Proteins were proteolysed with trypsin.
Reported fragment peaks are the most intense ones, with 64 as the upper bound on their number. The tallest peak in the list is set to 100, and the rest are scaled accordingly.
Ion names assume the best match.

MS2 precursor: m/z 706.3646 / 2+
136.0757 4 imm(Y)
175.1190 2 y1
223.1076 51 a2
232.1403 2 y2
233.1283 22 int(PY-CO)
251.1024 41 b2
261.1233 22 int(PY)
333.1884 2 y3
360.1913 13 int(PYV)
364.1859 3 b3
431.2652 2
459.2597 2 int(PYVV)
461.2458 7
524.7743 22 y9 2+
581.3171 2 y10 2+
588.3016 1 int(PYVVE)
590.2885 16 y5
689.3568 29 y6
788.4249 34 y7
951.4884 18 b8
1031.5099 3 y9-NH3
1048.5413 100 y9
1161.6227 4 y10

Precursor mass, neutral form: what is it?
Subtract 1.00728 from the m/z and multiply the result by 2: 1410.715 Da.

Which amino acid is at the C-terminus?
Arginine (R).

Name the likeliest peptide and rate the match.
#1 SYIPYVVEQTGR, 99%

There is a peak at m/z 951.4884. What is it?
For m/z 951.4884, the assignment is b8: the first 8 residues (SYIPYVVE), charge 1+.

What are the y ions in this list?
y1, y2, y3, y5, y6, y7, y9 and y10.

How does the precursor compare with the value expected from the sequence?
The calculated m/z comes out at 706.3644, for an error of +0.2 ppm.

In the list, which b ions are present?
b2, b3 and b8.